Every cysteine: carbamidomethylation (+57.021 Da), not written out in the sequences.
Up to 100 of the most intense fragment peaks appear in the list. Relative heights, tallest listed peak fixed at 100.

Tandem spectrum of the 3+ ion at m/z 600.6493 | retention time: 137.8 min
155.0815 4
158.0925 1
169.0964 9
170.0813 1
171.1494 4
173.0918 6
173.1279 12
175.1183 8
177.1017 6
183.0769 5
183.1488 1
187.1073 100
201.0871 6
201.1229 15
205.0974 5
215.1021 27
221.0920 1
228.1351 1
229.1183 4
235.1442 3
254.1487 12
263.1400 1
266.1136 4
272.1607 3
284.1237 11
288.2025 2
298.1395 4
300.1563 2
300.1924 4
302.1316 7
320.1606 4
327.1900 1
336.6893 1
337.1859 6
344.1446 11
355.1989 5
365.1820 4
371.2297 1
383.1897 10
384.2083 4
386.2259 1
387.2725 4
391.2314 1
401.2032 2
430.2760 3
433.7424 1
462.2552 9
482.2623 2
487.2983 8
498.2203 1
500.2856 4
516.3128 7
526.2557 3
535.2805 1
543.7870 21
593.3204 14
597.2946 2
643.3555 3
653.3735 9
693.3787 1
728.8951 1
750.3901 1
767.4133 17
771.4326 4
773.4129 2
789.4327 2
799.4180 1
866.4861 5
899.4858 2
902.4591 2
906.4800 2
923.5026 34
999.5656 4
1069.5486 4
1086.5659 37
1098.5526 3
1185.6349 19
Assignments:
AT-H2O internal: 155.0815
y1-NH3+: 158.0925
AT internal: 173.0918
TV-CO internal: 173.1279
y1+: 175.1183
EA-H2O internal: 183.0769
a2+: 187.1073
EA internal: 201.0871
TV internal: 201.1229
b2+: 215.1021
YG internal: 221.0920
VE internal: 229.1183
VY-CO internal: 235.1442
ATV-H2O internal: 254.1487
VY internal: 263.1400
ATV internal: 272.1607
EAT-H2O internal: 284.1237
y2+: 288.2025
VEA internal: 300.1563
TVV internal: 300.1924
EAT internal: 302.1316
VYG internal: 320.1606
y5++: 327.1900
b3+: 344.1446
ATVV internal: 371.2297
y6++: 384.2083
y3+: 387.2725
VEAT internal: 401.2032
y7++: 433.7424
y8++: 462.2552
b5-H2O+: 498.2203
y4+: 516.3128
y9++: 543.7870
y10++: 593.3204
y5+: 653.3735
y12++: 693.3787
y13++: 728.8951
y6-NH3+: 750.3901
y6+: 767.4133
y7+: 866.4861
y8-NH3+: 906.4800
y8+: 923.5026
y9-NH3+: 1069.5486
y9+: 1086.5659
y10+: 1185.6349
Interpretation: DVEATVVYGVNHEVLR (0.99)
Modified residues: none
Chemical formula: C79H126N22O26
Mass error: +2.6 ppm
Explained intensity: 81%
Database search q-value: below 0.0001
Protein: Glyceraldehyde-3-phosphate dehydrogenase (gap, P27726)
Position in protein: 128-143
Protein's organism: Pseudomonas aeruginosa
Measured neutral mass: 1798.926 Da

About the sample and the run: The material is from Pseudomonas aeruginosa PAO1. Proteomic study of how zinc availability affects Pseudomonas aeruginosa, comparing cultures grown in M9 minimal medium with or without 14.2 µM added Zn2+. Strain MPAO1 and a cntM knockout unable to make the zinc-complexing metabolite pseudopaline were used, with biological triplicates analysed by both DDA and DIA. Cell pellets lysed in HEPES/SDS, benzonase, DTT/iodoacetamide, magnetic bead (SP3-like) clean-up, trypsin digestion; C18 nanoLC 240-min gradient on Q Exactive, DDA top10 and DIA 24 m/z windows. Sample details: material: cells; medium: M9 minimal medium; time: 16 h (mid-log phase). Cleaved with trypsin. MS used: Q Exactive.